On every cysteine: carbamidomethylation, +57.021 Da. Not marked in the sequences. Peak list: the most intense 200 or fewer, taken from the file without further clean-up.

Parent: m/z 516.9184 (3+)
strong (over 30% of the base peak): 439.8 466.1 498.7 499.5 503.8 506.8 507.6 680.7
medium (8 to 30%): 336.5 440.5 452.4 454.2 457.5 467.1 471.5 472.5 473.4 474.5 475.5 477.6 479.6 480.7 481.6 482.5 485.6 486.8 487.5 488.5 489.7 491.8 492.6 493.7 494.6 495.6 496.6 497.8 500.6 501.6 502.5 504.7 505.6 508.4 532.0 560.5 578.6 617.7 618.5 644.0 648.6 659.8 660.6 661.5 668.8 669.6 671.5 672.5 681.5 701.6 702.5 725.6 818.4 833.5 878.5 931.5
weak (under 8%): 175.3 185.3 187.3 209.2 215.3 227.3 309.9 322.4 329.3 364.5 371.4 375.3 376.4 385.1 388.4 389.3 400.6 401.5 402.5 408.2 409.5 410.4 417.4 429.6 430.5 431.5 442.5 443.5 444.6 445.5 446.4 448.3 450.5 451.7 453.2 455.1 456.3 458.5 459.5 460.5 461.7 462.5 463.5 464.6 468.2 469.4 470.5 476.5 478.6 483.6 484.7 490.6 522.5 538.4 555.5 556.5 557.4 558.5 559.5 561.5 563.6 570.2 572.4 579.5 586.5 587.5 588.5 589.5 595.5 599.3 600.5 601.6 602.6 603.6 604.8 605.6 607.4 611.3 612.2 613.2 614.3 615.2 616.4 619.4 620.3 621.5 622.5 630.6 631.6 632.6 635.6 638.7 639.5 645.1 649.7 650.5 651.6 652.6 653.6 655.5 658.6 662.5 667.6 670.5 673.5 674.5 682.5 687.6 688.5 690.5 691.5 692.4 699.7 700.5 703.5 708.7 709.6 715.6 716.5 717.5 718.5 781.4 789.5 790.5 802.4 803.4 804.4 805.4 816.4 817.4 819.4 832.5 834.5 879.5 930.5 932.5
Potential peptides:
- VYSHIAPYMGGPEK, 0.99
Modified residues: none | Molecular formula: C71H105N17O20S | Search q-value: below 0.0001 | Observed mass: 1547.733 Da | Stretches of unproven order: S3-I5, P7-Y8, M9-G10, G11-K14
Matched peaks:
y8++ 439.8
y5 or b4 487.5
y10++ or b9++ 532.0
y12++ 644.0
b6 671.5
y6 618.5
y9++ 475.5
y8 878.5
b8 931.5
b10++ 560.5
b6 iso1 672.5
b6++ 336.5
y13++ 725.6
y6 iso1 619.4
y8 iso1 879.5
b8 iso1 932.5

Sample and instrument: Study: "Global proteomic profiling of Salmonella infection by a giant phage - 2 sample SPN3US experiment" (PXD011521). Enzymatic digestion was performed using trypsin. The data come from LTQ Orbitrap Velos. The fragment scans are low resolution (about ±0.5 m/z).